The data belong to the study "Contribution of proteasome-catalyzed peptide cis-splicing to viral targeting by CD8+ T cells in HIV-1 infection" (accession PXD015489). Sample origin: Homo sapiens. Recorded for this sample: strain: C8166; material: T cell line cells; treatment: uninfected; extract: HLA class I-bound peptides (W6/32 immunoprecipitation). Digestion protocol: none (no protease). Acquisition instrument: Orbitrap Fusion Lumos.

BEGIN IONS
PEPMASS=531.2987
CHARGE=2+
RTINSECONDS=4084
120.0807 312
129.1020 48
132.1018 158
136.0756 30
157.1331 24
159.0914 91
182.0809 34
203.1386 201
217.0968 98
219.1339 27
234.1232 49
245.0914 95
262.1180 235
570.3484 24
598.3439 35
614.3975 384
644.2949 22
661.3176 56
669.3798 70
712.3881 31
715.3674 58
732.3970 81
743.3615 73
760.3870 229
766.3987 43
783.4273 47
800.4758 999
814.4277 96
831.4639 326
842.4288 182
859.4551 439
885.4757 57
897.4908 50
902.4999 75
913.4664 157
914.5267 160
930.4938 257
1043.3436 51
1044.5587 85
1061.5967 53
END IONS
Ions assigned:
120.0807 → imm(F)
132.1018 → y1
159.0914 → imm(W)
203.1386 → y2
234.1232 → a2
245.0914 → b2-NH3
262.1180 → b2
614.3975 → y6
644.2949 → b5-NH3
661.3176 → b5
732.3970 → a6
743.3615 → b6-NH3
760.3870 → b6
800.4758 → y7
831.4639 → a7
842.4288 → b7-NH3
859.4551 → b7
897.4908 → y8-NH3
902.4999 → a8
913.4664 → b8-NH3
914.5267 → y8
930.4938 → b8
Top hit: FNWGRVVAL
Chance of being right: 99%
Mods: none | Molecular formula: C51H76N14O11 | Calculated monoisotopic mass: 1060.5818 Da | Precursor mass error: +1.0 ppm | Cleavages seen: 7 of 8 | Protein match: Apoptosis regulator BAX (BAX, Q07812) | Position in protein: 105-113 | Organism: Homo sapiens | Order not shown by the fragments: G4-R5